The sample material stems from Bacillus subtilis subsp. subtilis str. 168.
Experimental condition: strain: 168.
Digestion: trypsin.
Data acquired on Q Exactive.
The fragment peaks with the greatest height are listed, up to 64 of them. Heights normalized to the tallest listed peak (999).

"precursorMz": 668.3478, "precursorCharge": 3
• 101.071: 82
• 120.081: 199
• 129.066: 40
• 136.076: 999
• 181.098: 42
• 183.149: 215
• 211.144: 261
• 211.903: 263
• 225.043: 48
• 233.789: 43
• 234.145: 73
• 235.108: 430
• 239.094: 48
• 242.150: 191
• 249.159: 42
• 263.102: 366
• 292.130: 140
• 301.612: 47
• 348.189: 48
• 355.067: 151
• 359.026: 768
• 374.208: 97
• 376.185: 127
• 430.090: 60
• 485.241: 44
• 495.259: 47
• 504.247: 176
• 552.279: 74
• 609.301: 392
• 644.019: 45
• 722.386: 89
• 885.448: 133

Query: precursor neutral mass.
2002.022 Da, found by subtracting 1.00728 from the m/z and multiplying the difference by 3.

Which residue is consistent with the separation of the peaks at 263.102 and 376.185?
With a residue mass of 113.084, leucine or isoleucine (L/I) matches the gap of 113.083.

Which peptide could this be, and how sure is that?
  DFLQIPLYQYLGGFNSK 99%

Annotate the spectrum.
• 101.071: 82 [imm(Q)]
• 120.081: 199 [imm(F)]
• 129.066: 40 [n/a]
• 136.076: 999 [imm(Y)]
• 181.098: 42 [n/a]
• 183.149: 215 [int(IP-CO)]
• 211.144: 261 [int(IP)]
• 211.903: 263 [n/a]
• 225.043: 48 [n/a]
• 233.789: 43 [n/a]
• 234.145: 73 [y2]
• 235.108: 430 [a2]
• 239.094: 48 [n/a]
• 242.150: 191 [int(LQ)]
• 249.159: 42 [n/a]
• 263.102: 366 [b2]
• 292.130: 140 [int(YQ)]
• 301.612: 47 [n/a]
• 348.189: 48 [y3]
• 355.067: 151 [n/a]
• 359.026: 768 [n/a]
• 374.208: 97 [int(PLY)]
• 376.185: 127 [b3]
• 430.090: 60 [n/a]
• 485.241: 44 [n/a]
• 495.259: 47 [y4]
• 504.247: 176 [b4]
• 552.279: 74 [y5]
• 609.301: 392 [y6]
• 644.019: 45 [n/a]
• 722.386: 89 [y7]
• 885.448: 133 [y8]

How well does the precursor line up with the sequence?
The theoretical value, m/z 668.3473, yields a relative error of +0.8 ppm.

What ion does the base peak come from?
m/z 136.076 is imm(Y): the immonium ion of tyrosine.

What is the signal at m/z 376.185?
m/z: 376.185 | Ion: b3 | Description: the first 3 residues (DFL), charge 1+

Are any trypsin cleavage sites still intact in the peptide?
It has none.